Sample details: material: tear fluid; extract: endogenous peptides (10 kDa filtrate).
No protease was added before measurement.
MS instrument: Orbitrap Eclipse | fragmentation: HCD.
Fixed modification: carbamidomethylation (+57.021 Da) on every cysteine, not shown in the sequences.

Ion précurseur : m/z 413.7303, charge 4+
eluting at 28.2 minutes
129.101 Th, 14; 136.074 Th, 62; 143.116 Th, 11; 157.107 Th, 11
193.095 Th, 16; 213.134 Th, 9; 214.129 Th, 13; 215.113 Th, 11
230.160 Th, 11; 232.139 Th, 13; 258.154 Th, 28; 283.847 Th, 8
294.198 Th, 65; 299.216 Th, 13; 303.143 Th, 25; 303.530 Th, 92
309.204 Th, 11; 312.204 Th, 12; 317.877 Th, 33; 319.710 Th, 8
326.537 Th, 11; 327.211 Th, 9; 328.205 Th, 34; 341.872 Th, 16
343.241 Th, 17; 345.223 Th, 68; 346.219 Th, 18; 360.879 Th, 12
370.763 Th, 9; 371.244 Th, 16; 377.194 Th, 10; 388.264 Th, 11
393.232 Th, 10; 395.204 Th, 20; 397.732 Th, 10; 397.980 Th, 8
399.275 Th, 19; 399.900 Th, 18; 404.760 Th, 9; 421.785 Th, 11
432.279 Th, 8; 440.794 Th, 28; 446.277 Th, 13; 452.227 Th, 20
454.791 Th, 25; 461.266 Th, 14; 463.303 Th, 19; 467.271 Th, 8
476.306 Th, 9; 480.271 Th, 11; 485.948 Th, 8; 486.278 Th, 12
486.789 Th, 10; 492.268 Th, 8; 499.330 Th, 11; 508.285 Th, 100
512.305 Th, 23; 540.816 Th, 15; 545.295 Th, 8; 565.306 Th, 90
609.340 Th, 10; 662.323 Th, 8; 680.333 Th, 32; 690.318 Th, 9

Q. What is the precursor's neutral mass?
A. By the relation M = (m/z − 1.00728) × 4, M is 1650.892 Da.

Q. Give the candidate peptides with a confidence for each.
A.
#1 RTLKRLGM[Oxidation]DGYRGI [confident, 99%]

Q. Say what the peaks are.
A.
immonium Y 136.074
a2 230.160
b2 258.154
b5-NH3²⁺ 319.710
y3-H2O 327.211
a3 343.241
y3 345.223
int(GYR) 377.194
prec-CH4SO⁴⁺ 397.732
prec-CH4SO⁴⁺ M+1 397.980
b7-NH3²⁺ 404.760
b8²⁺ 486.789
b4 499.330
y4 508.285
y5 565.306
y6-H2O 662.323
y6 680.333

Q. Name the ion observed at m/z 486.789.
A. The signal at m/z 486.789 is annotated b8²⁺: the first 8 residues (RTLKRLGM), charge 2+.